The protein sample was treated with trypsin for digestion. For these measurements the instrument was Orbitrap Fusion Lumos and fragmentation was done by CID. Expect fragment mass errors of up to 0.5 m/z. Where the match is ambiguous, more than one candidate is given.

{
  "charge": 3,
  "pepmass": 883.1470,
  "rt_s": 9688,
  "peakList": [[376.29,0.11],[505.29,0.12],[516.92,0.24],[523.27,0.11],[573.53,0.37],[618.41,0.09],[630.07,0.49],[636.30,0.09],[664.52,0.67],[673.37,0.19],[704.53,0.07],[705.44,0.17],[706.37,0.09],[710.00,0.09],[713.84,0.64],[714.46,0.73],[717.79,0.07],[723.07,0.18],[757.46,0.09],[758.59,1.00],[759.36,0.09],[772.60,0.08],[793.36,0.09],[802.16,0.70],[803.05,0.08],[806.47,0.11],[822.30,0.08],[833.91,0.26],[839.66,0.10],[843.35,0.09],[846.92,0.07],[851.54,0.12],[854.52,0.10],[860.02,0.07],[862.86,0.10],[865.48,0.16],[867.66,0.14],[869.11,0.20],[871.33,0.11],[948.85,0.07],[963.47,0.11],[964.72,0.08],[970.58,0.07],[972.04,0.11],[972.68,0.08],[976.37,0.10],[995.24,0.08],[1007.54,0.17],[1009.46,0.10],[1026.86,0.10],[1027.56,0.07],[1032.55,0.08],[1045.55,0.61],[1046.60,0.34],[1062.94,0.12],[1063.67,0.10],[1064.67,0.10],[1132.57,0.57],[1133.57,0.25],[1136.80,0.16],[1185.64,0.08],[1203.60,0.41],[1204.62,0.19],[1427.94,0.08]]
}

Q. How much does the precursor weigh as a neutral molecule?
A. Take the m/z, subtract 1.00728, multiply what remains by 3, and you get 2646.419 Da.

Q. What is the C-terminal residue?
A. Lysine, written K.

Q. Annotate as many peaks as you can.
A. 376.29 [y1]; 505.29 [y2]; 618.41 [y3]; 705.44 [y4]; 1045.55 [y8]; 523.27 [y8 2+]; 1132.57 [y9]; 1203.60 [y10]; 995.24 [y17 2+]; 1032.55 [b8]; 516.92 [b8 2+]; 573.53 [b9 2+]; 630.07 [b10 2+]; 673.37 [b11 2+]; 723.07 [b12 2+]; 758.59 [b13 2+]; 802.16 [b14 2+]; 972.04 [b18 2+]; 1027.56 [y8-H2O]; 1185.64 [y10-H2O]; 664.52 [b11-H2O 2+]; 713.84 [b12-H2O 2+]; 1136.80 [b21 2+ or y20-H2O 2+]; 706.37 [y4 13C]; 1046.60 [y8 13C]; 1133.57 [y9 13C]; 1204.62 [y10 13C]

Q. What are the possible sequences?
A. {"[+229.1629]-GADSVIMELLSVASPDGASLEK[+229.1629]": "99%"}

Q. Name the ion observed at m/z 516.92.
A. The peak at m/z 516.92 is assigned to b8 2+, which represents the first 8 residues (GADSVIME), charge 2+.

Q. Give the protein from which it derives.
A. Phospholipid-transporting ATPase VD (ATP10D, Q9P241), residues 797 to 818.

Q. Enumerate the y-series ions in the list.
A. y1, y2, y3, y4, y8, y9, y10 and y17.